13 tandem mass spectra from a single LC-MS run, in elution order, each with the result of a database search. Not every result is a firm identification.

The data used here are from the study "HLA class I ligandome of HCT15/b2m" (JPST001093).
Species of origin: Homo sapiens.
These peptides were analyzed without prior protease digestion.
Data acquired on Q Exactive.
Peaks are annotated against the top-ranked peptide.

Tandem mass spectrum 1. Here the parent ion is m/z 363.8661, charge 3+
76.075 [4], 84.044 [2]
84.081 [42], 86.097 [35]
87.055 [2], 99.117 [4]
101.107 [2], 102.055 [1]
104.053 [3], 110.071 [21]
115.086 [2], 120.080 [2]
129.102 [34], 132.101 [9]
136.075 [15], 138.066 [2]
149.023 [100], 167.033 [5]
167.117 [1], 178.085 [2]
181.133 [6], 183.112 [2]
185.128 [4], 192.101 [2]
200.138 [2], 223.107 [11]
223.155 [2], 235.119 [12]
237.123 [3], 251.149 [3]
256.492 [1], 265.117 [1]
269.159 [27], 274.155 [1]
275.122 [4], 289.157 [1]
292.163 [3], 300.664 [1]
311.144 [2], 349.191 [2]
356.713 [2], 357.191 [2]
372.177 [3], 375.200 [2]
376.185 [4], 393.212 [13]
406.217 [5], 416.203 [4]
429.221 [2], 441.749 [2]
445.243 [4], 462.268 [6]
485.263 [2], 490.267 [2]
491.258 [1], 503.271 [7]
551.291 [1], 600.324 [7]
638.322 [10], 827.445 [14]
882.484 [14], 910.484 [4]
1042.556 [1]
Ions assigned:
y1+ 132.101
y2+ 269.159
y3+ 406.217
y4+ 503.271
y5+ 600.324
y5++ 300.664
y6++ 349.191
b2+ 292.163
b3+ 393.212
b4+ 490.267
y2-H2O+ 251.149
y4-H2O+ 485.263
b2-H2O+ 274.155
b3-H2O+ 375.200
b3-NH3+ 376.185
b4-NH3++ 237.123
a1+ 101.107
a4+ 462.268
int. PHH 372.177
int. PPPH 429.221
imm(K-NH3) 84.081
imm(L/I) 86.097
imm(H) 110.071
imm(Y) 136.075
Call: KYTPPPHHI
How sure: almost certain
Competing matches: none in contention

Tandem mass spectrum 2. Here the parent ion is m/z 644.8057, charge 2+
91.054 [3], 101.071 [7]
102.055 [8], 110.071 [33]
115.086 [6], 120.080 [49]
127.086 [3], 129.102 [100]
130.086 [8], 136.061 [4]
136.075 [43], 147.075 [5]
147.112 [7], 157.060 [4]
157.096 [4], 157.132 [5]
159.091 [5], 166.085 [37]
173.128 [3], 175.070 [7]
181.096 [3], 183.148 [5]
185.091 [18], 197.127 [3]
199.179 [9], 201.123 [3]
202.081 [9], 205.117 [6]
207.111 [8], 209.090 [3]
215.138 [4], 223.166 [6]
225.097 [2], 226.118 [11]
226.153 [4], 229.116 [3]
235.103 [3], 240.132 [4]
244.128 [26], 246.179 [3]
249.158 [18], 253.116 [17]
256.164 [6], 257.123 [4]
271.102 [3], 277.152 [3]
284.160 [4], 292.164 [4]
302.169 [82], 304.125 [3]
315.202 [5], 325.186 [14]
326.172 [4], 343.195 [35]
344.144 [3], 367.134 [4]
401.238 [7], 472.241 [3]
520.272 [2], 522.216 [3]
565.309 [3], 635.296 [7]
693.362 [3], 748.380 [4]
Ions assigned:
y1+ 166.085
y2+ 253.116
b2+ 277.152
b4+ 520.272
b5+ 635.296
b6+ 748.380
y2-H2O+ 235.103
a2+ 249.158
int. DDI 344.144
int. YKDD 522.216
imm(F) 120.080
imm(Y) 136.075
Call: IYKDDISNSSF
How sure: almost certain
Competing matches: none in contention

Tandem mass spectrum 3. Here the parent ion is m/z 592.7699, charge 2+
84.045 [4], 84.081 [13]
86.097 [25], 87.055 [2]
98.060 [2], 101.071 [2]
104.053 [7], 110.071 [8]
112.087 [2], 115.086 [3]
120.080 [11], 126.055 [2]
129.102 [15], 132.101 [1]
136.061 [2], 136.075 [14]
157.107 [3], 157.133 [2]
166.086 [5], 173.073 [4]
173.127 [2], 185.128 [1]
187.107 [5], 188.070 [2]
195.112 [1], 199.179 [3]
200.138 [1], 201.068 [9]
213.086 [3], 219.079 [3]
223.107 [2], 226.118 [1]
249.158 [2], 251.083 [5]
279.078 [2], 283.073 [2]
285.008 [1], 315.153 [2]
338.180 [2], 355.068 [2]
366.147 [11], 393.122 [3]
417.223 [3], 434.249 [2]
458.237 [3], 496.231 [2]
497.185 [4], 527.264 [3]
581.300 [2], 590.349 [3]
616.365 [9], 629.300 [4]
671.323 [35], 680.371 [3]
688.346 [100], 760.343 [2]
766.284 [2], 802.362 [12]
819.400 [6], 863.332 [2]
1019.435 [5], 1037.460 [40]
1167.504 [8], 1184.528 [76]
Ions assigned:
y1+ 166.086
y3+ 366.147
y4+ 497.185
b5+ 688.346
b6+ 819.400
b8+ 1019.435
y2-H2O+ 251.083
b5-NH3+ 671.323
b6-NH3+ 802.362
prec+ 1184.528
int. PC-CO 173.073
int. PC 201.068
int. PD 213.086
int. YRP 417.223
imm(M) 104.053
imm(R-NH3) 112.087
imm(F) 120.080
imm(Y) 136.075
Call: RYRPDMPCF
How sure: highly likely
Competing matches: none in contention

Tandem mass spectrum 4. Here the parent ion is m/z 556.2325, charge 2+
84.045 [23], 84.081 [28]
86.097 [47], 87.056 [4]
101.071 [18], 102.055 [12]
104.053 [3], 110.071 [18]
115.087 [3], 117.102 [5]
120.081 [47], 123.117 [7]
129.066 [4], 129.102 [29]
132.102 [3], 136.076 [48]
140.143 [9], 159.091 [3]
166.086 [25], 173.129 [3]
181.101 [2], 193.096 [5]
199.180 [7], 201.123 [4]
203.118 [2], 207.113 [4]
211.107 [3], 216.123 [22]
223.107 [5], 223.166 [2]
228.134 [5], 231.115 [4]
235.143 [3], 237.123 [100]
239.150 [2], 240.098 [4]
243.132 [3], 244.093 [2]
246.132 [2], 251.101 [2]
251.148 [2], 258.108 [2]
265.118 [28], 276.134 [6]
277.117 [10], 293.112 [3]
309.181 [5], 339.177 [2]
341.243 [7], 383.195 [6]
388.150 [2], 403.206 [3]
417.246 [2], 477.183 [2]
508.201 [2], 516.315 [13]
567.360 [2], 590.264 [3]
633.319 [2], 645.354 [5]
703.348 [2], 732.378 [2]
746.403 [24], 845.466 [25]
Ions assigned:
y1+ 166.086
b2+ 265.118
y2-H2O+ 276.134
y2-NH3+ 277.117
b5-H2O+ 508.201
a2+ 237.123
imm(E-H2O) 84.045
imm(Q) 101.071
imm(E) 102.055
imm(F) 120.081
imm(Y) 136.076
Call: TYSSSYEQF
How sure: more likely than not
Competing matches: none in contention
Probable second peptide in the scan: TYVTEVREL [z=2] - y1+ 132.102, y3+ 417.246, y4+ 516.315, y5+ 645.354, y6+ 746.403

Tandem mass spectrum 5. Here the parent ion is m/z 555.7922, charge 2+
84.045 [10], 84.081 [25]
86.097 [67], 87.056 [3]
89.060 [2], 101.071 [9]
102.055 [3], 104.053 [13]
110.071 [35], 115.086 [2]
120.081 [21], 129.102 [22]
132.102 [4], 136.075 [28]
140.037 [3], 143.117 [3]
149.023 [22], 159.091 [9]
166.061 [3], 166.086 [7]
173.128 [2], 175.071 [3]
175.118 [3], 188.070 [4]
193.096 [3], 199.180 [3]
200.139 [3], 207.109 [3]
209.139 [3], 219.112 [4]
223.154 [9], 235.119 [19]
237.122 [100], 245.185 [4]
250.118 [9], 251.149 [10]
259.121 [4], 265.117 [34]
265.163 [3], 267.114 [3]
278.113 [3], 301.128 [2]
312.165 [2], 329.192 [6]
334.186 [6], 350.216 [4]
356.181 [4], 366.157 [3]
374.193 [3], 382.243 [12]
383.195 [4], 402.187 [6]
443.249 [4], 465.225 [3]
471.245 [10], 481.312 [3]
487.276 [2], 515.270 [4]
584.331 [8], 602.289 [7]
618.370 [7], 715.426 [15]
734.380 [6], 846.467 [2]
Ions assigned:
y1+ 132.102
y2+ 245.185
y3+ 382.243
y4+ 481.312
y5+ 618.370
y6+ 715.426
y7+ 846.467
b2+ 265.117
a2+ 237.122
int. HI-CO 223.154
int. PH 235.119
int. HI 251.149
int. PHV 334.186
int. VHI 350.216
int. MPH 366.157
int. HVH 374.193
int. MPHV 465.225
int. PHVH 471.245
int. HVHI 487.276
int. PHVHI 584.331
imm(L/I) 86.097
imm(M) 104.053
imm(H) 110.071
imm(Y) 136.075
Call: TYMPHVHIL
How sure: almost certain
Competing matches: none in contention

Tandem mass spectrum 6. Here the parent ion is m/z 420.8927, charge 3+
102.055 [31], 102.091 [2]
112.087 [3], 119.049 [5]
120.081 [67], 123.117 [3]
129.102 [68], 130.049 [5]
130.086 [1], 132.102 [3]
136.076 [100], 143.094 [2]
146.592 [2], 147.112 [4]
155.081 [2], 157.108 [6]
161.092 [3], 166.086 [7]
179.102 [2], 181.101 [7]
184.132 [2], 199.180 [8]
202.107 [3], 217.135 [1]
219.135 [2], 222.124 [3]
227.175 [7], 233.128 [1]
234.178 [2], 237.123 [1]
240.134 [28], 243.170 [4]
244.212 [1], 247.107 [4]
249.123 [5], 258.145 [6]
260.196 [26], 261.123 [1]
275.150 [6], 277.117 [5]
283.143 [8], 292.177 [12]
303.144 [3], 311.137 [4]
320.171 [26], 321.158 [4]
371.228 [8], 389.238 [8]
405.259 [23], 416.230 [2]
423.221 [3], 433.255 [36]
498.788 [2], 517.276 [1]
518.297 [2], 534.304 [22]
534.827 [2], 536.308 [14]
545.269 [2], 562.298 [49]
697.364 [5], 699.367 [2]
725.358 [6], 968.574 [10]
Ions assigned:
y1+ 132.102
y2+ 260.196
y3+ 389.238
y4+ 536.308
y5+ 699.367
b2+ 320.171
b3+ 433.255
b4+ 562.298
b5+ 725.358
y2-NH3+ 243.170
y3-H2O+ 371.228
y4-H2O+ 518.297
b2-NH3+ 303.144
b3-NH3+ 416.230
b4-NH3+ 545.269
a2+ 292.177
a3+ 405.259
a4+ 534.304
a5+ 697.364
int. EK-H2O 240.134
int. FE-CO 249.123
int. EK 258.145
int. FE 277.117
int. YF-CO 283.143
int. YF 311.137
imm(E) 102.055
imm(R-NH3) 112.087
imm(F) 120.081
imm(Y) 136.076
Call: RYLEYFEKI
How sure: almost certain
Competing matches: none in contention

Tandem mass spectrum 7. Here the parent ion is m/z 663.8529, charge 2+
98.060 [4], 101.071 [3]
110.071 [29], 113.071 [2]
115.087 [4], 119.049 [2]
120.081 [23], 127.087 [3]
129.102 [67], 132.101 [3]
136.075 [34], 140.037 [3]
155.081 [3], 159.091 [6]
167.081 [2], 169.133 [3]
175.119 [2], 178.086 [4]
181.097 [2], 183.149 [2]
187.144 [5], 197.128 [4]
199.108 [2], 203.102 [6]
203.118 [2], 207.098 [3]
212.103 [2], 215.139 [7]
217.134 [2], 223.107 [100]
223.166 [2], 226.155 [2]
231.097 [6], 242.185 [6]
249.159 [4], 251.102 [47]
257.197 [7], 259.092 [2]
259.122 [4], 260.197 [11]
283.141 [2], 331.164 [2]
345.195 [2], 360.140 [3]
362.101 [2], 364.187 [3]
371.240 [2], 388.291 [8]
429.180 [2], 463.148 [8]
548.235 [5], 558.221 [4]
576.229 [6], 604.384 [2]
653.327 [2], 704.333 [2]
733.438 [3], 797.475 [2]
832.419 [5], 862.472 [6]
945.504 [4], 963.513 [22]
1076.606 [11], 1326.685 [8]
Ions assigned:
y1+ 132.101
y2+ 260.197
y3+ 388.291
y5+ 604.384
y7+ 862.472
y8+ 963.513
y9+ 1076.606
b2+ 251.102
b3+ 364.187
y2-H2O+ 242.185
y8-H2O+ 945.504
a2+ 223.107
int. IT-CO 187.144
int. IT-H2O 197.128
int. TE-CO 203.102
int. IT 215.139
int. TE 231.097
int. KK 257.197
int. EE 259.092
int. CLK 345.195
int. TEE 360.140
int. EEC 362.101
int. TEEC 463.148
imm(Y) 136.075
Call: SYITEECLKKL
How sure: almost certain
Competing matches: none in contention

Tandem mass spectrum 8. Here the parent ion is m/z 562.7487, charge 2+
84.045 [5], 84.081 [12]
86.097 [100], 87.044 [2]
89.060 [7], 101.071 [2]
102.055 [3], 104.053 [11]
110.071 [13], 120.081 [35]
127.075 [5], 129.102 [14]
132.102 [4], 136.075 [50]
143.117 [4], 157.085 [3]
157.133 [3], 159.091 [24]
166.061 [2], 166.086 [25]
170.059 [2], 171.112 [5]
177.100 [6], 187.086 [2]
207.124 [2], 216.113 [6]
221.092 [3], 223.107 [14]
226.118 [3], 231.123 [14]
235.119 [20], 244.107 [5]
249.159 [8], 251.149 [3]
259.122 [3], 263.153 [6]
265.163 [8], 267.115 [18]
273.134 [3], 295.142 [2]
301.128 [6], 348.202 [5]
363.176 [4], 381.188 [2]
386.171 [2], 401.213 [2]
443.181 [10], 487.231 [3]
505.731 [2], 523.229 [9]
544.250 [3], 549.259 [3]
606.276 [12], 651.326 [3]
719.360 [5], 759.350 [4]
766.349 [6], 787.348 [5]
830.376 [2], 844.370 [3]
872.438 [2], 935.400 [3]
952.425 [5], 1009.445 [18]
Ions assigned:
y1+ 166.086
y2+ 223.107
y7+ 830.376
a2+ 267.115
int. PH-CO 207.124
int. PH 235.119
int. HL 251.149
int. PHL 348.202
imm(E-H2O) 84.045
imm(L/I) 86.097
imm(E) 102.055
imm(M) 104.053
imm(H) 110.071
imm(F) 120.081
imm(Y) 136.075
Call: MYPHLMEGF
How sure: more likely than not
Competing matches: none in contention

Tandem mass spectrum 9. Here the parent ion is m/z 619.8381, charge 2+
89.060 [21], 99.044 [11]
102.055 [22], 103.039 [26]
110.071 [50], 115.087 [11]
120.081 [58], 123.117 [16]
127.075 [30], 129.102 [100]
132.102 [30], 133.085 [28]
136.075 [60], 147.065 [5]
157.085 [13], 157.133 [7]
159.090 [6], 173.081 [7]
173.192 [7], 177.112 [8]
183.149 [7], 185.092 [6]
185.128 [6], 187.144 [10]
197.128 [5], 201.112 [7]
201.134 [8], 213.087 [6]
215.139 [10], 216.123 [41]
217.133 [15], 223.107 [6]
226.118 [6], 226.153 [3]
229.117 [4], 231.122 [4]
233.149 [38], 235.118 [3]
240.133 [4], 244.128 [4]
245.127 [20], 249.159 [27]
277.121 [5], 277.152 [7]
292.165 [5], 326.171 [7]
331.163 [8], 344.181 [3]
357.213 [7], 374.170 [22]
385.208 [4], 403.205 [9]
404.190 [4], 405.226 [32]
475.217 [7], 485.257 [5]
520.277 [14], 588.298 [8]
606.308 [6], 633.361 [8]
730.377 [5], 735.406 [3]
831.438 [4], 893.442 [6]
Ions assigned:
y1+ 132.102
y2+ 233.149
y5+ 606.308
b2+ 277.152
b4+ 520.277
b5+ 633.361
y2-H2O+ 215.139
y3-H2O+ 344.181
y5-H2O+ 588.298
a2+ 249.159
int. DLP 326.171
int. KDL 357.213
int. PFE 374.170
int. PFET 475.217
imm(E) 102.055
imm(F) 120.081
imm(Y) 136.075
Call: IYKDLPFETL
How sure: almost certain
Competing matches: none in contention

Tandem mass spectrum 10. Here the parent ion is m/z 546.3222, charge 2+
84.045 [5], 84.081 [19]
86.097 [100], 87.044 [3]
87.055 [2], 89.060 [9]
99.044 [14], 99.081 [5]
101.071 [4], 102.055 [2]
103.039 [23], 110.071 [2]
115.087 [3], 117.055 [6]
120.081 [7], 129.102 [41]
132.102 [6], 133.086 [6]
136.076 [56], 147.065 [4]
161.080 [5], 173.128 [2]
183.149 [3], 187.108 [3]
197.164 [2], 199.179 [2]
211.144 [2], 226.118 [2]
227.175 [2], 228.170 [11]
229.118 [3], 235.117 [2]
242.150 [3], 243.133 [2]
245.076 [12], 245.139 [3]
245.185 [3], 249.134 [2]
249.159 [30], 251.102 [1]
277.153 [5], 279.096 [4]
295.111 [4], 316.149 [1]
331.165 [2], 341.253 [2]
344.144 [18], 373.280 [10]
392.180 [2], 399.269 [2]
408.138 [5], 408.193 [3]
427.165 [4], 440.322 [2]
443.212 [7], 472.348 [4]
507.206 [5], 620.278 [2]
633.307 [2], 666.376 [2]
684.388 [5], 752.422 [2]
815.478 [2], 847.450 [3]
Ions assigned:
y1+ 132.102
y2+ 245.185
y3+ 373.280
y4+ 472.348
y7+ 815.478
b2+ 277.153
b3+ 392.180
b7+ 847.450
y2-H2O+ 227.175
a2+ 249.159
int. VK 228.170
int. EV 229.118
int. DE 245.076
int. YD-CO 251.102
int. YD 279.096
int. VKL 341.253
int. DEV 344.144
int. YDE 408.138
int. VVKL 440.322
int. DEVV 443.212
int. YDEV 507.206
imm(E-H2O) 84.045
imm(K-NH3) 84.081
imm(L/I) 86.097
imm(E) 102.055
imm(Y) 136.076
Call: IYDEVVKLL
How sure: almost certain
Competing matches: none in contention

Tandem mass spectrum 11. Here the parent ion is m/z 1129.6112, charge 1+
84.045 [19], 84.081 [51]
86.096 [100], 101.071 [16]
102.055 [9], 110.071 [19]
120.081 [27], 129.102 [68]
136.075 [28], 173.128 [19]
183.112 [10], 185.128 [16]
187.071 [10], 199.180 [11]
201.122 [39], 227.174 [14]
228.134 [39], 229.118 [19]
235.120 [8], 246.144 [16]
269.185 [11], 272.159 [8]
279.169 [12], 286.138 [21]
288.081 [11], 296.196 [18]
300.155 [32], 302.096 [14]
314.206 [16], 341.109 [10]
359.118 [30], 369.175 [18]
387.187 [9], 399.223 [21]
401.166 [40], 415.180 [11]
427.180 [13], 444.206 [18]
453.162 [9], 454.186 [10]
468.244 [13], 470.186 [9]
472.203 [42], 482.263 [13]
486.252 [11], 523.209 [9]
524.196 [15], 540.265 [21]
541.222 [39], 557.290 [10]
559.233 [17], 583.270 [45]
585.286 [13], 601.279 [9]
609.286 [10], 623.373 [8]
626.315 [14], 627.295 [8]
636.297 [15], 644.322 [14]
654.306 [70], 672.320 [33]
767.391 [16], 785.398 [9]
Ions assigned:
y2+ 246.144
b2+ 201.122
b3+ 314.206
b5+ 486.252
b6+ 601.279
b7+ 672.320
b8+ 785.398
y2-H2O+ 228.134
b5-H2O+ 468.244
b6-H2O+ 583.270
b7-H2O+ 654.306
b8-H2O+ 767.391
a2+ 173.128
a7+ 644.322
int. LGD 286.138
int. GDD 288.081
int. DAL 300.155
int. DDA 302.096
int. GDDA 359.118
int. LLGD 399.223
int. LGDD 401.166
int. DDAL 415.180
imm(Q-NH3) 84.045
imm(L/I) 86.096
imm(Q) 101.071
Call: SLLGDDALVQV
How sure: almost certain
Competing matches: none in contention

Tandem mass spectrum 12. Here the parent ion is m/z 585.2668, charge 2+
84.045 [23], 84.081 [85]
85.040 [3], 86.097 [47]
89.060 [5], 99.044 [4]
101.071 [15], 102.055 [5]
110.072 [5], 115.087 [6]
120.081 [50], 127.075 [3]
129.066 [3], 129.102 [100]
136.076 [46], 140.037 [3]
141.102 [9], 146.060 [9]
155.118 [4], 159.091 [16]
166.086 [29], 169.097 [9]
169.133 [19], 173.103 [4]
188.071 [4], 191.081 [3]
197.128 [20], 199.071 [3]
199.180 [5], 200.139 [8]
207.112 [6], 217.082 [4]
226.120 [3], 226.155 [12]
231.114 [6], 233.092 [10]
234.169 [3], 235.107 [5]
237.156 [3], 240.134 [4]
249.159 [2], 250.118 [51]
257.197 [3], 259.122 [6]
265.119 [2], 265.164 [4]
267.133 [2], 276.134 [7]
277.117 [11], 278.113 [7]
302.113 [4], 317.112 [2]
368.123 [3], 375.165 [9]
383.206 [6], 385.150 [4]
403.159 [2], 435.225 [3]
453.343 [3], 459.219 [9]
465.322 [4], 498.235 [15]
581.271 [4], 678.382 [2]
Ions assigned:
y1+ 166.086
b2+ 278.113
b3+ 375.165
y2-H2O+ 276.134
y2-NH3+ 277.117
a2+ 250.118
int. PVW 383.206
int. WDT-H2O 385.150
int. WDT 403.159
int. PVWD 498.235
imm(Q-NH3) 84.045
imm(Q) 101.071
imm(F) 120.081
imm(Y) 136.076
imm(W) 159.091
Call: NYPVWDTQF
How sure: more likely than not
Competing matches: none in contention

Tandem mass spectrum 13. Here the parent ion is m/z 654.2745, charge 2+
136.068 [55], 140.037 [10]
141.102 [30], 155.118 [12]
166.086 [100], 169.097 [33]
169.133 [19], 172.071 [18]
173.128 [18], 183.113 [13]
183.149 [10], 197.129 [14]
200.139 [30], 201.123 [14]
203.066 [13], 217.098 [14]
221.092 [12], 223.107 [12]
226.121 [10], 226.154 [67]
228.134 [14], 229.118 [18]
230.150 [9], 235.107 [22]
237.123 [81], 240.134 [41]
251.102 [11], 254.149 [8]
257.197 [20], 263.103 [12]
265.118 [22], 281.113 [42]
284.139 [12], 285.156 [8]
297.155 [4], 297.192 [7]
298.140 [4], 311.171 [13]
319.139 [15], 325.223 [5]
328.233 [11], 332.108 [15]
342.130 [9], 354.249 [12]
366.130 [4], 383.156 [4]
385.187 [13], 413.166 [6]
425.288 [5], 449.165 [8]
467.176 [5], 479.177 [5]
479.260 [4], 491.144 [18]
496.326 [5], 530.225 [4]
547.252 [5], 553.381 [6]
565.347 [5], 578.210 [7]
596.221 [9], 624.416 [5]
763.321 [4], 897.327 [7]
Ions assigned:
y1+ 166.086
y2+ 281.113
b2+ 265.118
b4+ 467.176
b5+ 596.221
y2-H2O+ 263.103
y5-H2O+ 547.252
b4-H2O+ 449.165
b5-H2O+ 578.210
b8-NH3+ 897.327
a2+ 237.123
int. GNL 285.156
int. FGN 319.139
int. SDE 332.108
int. YSD 366.130
int. SDEF 479.177
Call: TYSDEFGNLDF
How sure: almost certain
Competing matches: none in contention